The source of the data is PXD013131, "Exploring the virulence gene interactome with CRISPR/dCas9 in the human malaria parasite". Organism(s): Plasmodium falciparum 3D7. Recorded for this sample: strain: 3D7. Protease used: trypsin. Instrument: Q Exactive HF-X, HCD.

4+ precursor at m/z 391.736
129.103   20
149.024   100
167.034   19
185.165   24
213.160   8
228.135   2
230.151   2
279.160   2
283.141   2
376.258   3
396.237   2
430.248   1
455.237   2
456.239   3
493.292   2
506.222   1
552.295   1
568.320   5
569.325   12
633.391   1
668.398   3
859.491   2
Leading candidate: VLKQVHPETGVTKK
How sure: good
Not ruled out: none
Modified residues: none
Molecular formula: C70H122N20O20
Bonds covered: 4 of 13
Ions assigned:
y(1)-H2O 129.103
a(2) 185.165
b(2) 213.160
y(3) 376.258
y(8)++ 430.248
y(6) 633.391
y(8) 859.491